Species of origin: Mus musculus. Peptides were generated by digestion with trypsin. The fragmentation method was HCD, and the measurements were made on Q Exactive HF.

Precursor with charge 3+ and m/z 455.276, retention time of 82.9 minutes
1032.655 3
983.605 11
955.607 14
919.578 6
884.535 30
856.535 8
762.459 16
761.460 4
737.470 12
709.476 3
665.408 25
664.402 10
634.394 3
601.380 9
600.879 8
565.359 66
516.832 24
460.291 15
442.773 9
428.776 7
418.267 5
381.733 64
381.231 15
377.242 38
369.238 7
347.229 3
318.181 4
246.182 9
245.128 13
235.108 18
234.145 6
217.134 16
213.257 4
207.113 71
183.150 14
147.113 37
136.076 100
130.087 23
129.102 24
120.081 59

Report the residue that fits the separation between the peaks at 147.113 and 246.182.
The match is valine (V): gap 99.069, residue mass 99.068.

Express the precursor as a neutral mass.
It comes to 1362.806 Da, via (m/z − 1.00728) × 3.

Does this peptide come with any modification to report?
No modifications to list.

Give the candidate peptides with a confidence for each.
- YAPLSRIGLFVK (confidence 0.99)

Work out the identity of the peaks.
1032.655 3 [y9]
983.605 11 [?]
955.607 14 [?]
919.578 6 [y8]
884.535 30 [?]
856.535 8 [?]
762.459 16 [?]
761.460 4 [?]
737.470 12 [?]
709.476 3 [?]
665.408 25 [?]
664.402 10 [?]
634.394 3 [?]
601.380 9 [y11^2 iso1]
600.879 8 [y11^2]
565.359 66 [y10^2]
516.832 24 [y9^2]
460.291 15 [y8^2]
442.773 9 [?]
428.776 7 [?]
418.267 5 [?]
381.733 64 [?]
381.231 15 [?]
377.242 38 [y10^3]
369.238 7 [?]
347.229 3 [?]
318.181 4 [GLF internal]
246.182 9 [y2]
245.128 13 [?]
235.108 18 [b2]
234.145 6 [?]
217.134 16 [?]
213.257 4 [?]
207.113 71 [a2]
183.150 14 [?]
147.113 37 [y1]
136.076 100 [Y immonium]
130.087 23 [y1-17]
129.102 24 [y1-18]
120.081 59 [F immonium]